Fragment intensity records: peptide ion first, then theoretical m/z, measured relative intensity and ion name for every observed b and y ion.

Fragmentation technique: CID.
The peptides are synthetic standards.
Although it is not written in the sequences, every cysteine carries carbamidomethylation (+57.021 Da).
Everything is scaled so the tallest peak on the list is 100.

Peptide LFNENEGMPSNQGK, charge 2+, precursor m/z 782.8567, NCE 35
630.321(100%) <y6>, 818.383(22%) <y8>,
935.393(19%) <b8>, 1061.468(9%) <y10>,
652.780(8%) <y12^2+>, 947.425(7%) <y9>,
747.331(6%) <b6>, 761.361(6%) <y7>,
1190.511(4%) <y11>, 1304.554(4%) <y12>,
446.236(3%) <y4>, 1361.579(3%) <b12>,
504.245(2%) <b4>, 533.268(2%) <y5>,
618.288(2%) <b5>, 726.315(2%) <y13^2+>,
804.352(2%) <b7>, 375.203(1%) <b3>

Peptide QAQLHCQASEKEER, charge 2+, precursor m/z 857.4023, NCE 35
1136.500(100%) <y9>, 561.299(60%) <y4>,
757.854(40%) <y12^2+>, 777.374(40%) <y6>,
1273.559(40%) <y10>, 304.162(20%) <y2>,
637.283(20%) <y10^2+>, 976.469(20%) <y8>

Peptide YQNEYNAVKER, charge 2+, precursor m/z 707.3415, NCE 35
1122.554(100%) <y9>, 879.468(68%) <y7>,
561.781(60%) <y9^2+>, 698.278(48%) <b5>,
432.257(42%) <y3>, 716.405(36%) <y6>,
292.129(30%) <b2>, 1008.511(28%) <y8>,
602.362(21%) <y5>, 531.325(20%) <y4>,
1239.564(20%) <b10>, 304.162(18%) <y2>,
625.810(17%) <y10^2+>, 535.215(14%) <b4>,
982.427(9%) <b8>, 406.172(7%) <b3>,
883.358(5%) <b7>, 440.238(4%) <y7^2+>,
812.321(4%) <b6>, 504.759(3%) <y8^2+>,
620.286(2%) <b10^2+>, 1110.521(2%) <b9>

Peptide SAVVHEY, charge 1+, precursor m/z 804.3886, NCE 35
623.315(100%) <b6>, 448.183(52%) <y3>,
494.272(40%) <b5>, 547.251(15%) <y4>,
646.320(9%) <y5>, 258.145(2%) <b3>,
311.124(2%) <y2>, 357.213(1%) <b4>

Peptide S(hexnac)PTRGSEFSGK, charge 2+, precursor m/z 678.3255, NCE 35
576.762(100%) <b9^2+>, 1152.517(46%) <b9>,
438.235(4%) <y4>, 567.277(4%) <y5>,
918.416(4%) <b7>, 204.134(2%) <y2>,
1065.532(2%) <y10>, 291.166(1%) <y3>,
1209.538(1%) <b10>

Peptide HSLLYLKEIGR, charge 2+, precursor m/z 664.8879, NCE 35
878.509(100%) <y7>, 596.358(96%) <y10^2+>,
1104.678(75%) <y9>, 991.594(67%) <y8>,
715.446(62%) <y6>, 602.362(46%) <y5>,
225.098(33%) <b2>, 474.267(33%) <y4>,
614.330(33%) <b5>, 727.414(33%) <b6>,
1191.710(33%) <y10>, 345.224(25%) <y3>,
451.266(25%) <b4>, 338.182(21%) <b3>,
552.842(17%) <y9^2+>, 855.509(12%) <b7>,
984.551(12%) <b8>, 1154.657(12%) <b10>,
577.832(8%) <b10^2+>, 1097.635(8%) <b9>,
549.321(4%) <b9^2+>

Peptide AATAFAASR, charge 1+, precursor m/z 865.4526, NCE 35
533.272(100%) <b6>, 462.235(53%) <b5>,
604.309(51%) <b7>, 622.331(51%) <y6>,
333.188(34%) <y3>, 551.294(30%) <y5>,
723.378(28%) <y7>, 691.341(21%) <b8>,
404.225(15%) <y4>, 794.416(6%) <y8>,
315.166(4%) <b4>